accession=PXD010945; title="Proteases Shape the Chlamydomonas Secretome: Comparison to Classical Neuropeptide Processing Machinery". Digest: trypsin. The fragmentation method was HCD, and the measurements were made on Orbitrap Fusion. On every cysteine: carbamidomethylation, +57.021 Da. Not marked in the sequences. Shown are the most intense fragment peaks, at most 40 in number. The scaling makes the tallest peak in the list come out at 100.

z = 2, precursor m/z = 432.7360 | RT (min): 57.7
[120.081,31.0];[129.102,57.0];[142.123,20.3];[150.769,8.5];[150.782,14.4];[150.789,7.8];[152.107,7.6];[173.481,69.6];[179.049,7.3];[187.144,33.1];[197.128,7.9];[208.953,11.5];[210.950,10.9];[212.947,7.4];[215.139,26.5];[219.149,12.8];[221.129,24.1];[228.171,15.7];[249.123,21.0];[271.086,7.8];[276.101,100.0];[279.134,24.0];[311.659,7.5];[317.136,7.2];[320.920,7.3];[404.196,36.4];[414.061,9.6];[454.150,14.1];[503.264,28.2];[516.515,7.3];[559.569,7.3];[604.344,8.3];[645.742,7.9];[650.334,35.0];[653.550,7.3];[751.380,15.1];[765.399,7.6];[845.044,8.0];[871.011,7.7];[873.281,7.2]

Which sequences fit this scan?
LTFVKPC
Probability: 99%
Alternatives: none found

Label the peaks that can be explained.
120.081 (imm. F), 179.049 (y_1), 187.144 (a_2), 197.128 (b_2-H2O), 215.139 (b_2), 221.129 (int TF-CO), 228.171 (int VK), 249.123 (int TF), 276.101 (y_2), 404.196 (y_3), 503.264 (y_4), 650.334 (y_5), 751.380 (y_6)

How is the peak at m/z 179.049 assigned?
The peak at m/z 179.049 belongs to y_1, i.e. the last residue (C), charge 1+.

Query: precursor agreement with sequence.
The error is -0.1 ppm, given a calculated m/z of 432.7360.